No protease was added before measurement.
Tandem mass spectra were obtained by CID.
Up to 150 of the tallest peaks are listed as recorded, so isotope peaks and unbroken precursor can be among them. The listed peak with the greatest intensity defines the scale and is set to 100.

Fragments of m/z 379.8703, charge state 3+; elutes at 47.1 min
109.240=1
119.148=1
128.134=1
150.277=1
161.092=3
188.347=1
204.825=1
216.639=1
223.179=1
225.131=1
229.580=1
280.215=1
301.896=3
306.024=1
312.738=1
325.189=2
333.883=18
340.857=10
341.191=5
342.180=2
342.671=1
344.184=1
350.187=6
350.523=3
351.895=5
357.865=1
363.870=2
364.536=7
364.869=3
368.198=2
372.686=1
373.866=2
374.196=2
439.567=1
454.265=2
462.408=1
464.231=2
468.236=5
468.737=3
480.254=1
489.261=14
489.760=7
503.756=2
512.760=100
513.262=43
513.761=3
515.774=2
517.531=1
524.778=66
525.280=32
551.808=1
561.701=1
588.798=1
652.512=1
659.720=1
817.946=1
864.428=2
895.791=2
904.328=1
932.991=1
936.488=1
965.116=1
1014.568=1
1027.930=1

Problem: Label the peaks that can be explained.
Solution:
ion	m/z
y_2	161.092
y_6 2+	342.671
y_8 2+	464.231
y_9 2+	512.760
b_4	454.265
b_8 2+	489.261
b_9 2+	524.778
y_9-H2O 2+	503.756
b_8-H2O 2+	480.254
b_9-H2O 2+	515.774
prec-H2O 3+	373.866
b_8 2+ 13C	489.760
y_9 2+ 13C	513.262
y_9 2+ 13C2	513.761
b_9 2+ 13C	525.280

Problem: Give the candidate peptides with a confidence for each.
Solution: IPKDYKTMAA
Assignment confidence: 0.99
Next best: none in contention

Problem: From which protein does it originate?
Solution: cAMP-dependent protein kinase type I-alpha regulatory subunit (PRKAR1A, P10644), residues 118 to 127.

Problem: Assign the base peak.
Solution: The annotation at m/z 512.760 is y_9 2+, which stands for the last 9 residues (PKDYKTMAA), charge 2+.